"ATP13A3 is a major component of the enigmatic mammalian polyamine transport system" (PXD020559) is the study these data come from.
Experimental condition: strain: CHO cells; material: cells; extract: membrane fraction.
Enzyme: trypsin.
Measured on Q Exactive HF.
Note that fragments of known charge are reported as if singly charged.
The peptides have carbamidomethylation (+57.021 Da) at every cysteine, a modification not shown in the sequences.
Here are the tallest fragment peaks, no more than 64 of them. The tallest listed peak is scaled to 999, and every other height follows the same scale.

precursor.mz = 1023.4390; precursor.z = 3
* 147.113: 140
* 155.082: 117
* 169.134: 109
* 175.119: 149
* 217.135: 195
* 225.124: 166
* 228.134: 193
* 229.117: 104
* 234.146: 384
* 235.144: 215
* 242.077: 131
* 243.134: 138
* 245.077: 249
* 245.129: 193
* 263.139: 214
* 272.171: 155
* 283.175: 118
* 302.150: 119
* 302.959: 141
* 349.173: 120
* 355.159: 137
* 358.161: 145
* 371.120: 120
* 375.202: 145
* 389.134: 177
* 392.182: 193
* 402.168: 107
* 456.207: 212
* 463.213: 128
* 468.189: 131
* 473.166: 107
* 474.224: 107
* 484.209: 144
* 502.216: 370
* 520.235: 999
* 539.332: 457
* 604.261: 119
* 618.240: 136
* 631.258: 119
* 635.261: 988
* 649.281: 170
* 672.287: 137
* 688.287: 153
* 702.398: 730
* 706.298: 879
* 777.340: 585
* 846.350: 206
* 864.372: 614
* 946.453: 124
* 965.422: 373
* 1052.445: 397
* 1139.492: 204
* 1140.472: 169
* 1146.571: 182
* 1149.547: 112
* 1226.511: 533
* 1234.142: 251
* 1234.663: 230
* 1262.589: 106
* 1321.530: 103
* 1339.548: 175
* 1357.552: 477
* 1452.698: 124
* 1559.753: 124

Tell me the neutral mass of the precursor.
It is 3067.295 Da, since (m/z − 1.00728) × 3 gives that value.

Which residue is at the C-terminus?
K (lysine).

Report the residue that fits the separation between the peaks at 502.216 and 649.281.
Gap: 147.065 | Match: phenylalanine (F) | Residue mass: 147.068

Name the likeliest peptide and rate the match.
1. GSDELFSTCVSNGPFIMSSSTSAAN[Deamidated]GNDSK, high, 99%

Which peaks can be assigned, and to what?
147.113: y1, 234.146: y2, 349.173: y3, 463.213: y4, 520.235: y5, 635.261: y6, 706.298: y7, 777.340: y8, 864.372: y9, 965.422: y10, 1052.445: y11, 1139.492: y12, 1226.511: y13, 1357.552: y14, 389.134: b4, 502.216: b5, 649.281: b6, 618.240: y6-17, 688.287: y7-18, 846.350: y9-18, 1339.548: y14-18, 242.077: b3-18, 371.120: b4-18, 484.209: b5-18, 155.082: int GP, 217.135: int PF-28, 225.124: int EL-18, 243.134: int EL, 245.077: int DE, 245.129: int PF, 302.150: int GPF, 358.161: int DEL

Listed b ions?
b4, b5 and b6.

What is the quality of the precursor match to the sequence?
Theory gives m/z 1023.4414; the error is then -2.3 ppm.